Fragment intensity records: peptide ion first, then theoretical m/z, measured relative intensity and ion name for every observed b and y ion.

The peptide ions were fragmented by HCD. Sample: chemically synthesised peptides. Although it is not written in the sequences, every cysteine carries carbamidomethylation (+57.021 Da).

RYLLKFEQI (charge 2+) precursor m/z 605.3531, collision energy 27
132.102 : 6 y1
260.160 : 38 y2
320.172 : 6 b2
389.203 : 8 y3
411.255 : 11 b6^2+
433.256 : 27 b3
475.777 : 24 b7^2+
536.271 : 10 y4
539.806 : 77 b8^2+
546.340 : 100 b4
664.366 : 19 y5
674.435 : 88 b5
777.451 : 7 y6
821.503 : 40 b6
890.535 : 4 y7
950.546 : 95 b7
1053.598 : 4 y8
1078.604 : 3 b8

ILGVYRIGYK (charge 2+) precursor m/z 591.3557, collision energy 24
147.113 : 8 y1
227.175 : 33 b2
284.197 : 13 b3
310.176 : 4 y2
367.198 : 3 y3
383.265 : 5 b4
449.761 : 3 y7^2+
478.272 : 31 y8^2+
480.282 : 2 y4
534.814 : 44 y9^2+
636.383 : 4 y5
702.430 : 2 b6
799.446 : 27 y6
815.514 : 2 b7
872.535 : 3 b8
898.515 : 5 y7
955.536 : 100 y8
1035.599 : 9 b9
1068.620 : 11 y9

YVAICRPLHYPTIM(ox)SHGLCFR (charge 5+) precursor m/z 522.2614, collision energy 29
175.119 : 3 y1
263.139 : 17 b2
322.187 : 1 y2
334.176 : 2 b3
395.195 : 4 y6^2+
438.711 : 1 y7^2+
445.550 : 27 y11^3+
482.218 : 4 y3
499.904 : 6 y12^3+
512.229 : 5 y8^2+
545.590 : 3 y13^3+
555.797 : 18 b9^2+
568.771 : 8 y9^2+
583.285 : 4 y14^3+
595.302 : 3 y4
607.291 : 2 b5
619.294 : 12 y10^2+
637.329 : 4 b10^2+
652.324 : 18 y5
667.821 : 100 y11^2+
721.013 : 16 y17^3+
749.352 : 13 y12^2+
758.708 : 8 y18^3+
782.387 : 6 y19^3+
789.382 : 4 y6
876.414 : 5 y7
973.529 : 3 b8
1023.450 : 4 y8
1110.588 : 1 b9

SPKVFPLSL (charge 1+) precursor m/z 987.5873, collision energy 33
185.092 : 11 b2
219.134 : 3 y2
313.187 : 43 b3
412.255 : 93 b4
429.271 : 23 y4
559.324 : 100 b5
576.339 : 34 y5
656.377 : 5 b6
769.461 : 9 b7
803.503 : 6 y7
856.493 : 9 b8

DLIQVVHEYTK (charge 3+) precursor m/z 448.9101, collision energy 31
147.113 : 42 y1
229.118 : 49 b2
248.160 : 24 y2
339.166 : 41 y5^2+
342.202 : 11 b3
388.701 : 24 y6^2+
411.224 : 39 y3
438.235 : 19 y7^2+
502.264 : 19 y8^2+
540.266 : 46 y4
558.806 : 23 y9^2+
677.325 : 96 y5
776.394 : 82 y6
875.462 : 100 y7
1003.521 : 8 y8

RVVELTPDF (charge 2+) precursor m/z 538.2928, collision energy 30
166.086 : 15 y1
256.177 : 6 b2
281.113 : 9 y2
349.713 : 4 b6^2+
355.245 : 4 b3
378.166 : 77 y3
479.214 : 8 y4
484.288 : 11 b4
597.372 : 23 b5
698.420 : 100 b6
910.499 : 25 b8

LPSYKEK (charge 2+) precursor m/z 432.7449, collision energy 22
147.113 : 3 y1
211.144 : 8 b2
327.676 : 4 y5^2+
376.203 : 100 y6^2+
567.314 : 3 y4
654.346 : 25 y5
718.377 : 2 b6
751.398 : 31 y6

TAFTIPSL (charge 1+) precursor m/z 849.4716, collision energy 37
173.092 : 100 b2
219.134 : 19 y2
316.187 : 63 y3
320.160 : 50 b3
421.208 : 25 b4
429.271 : 3 y4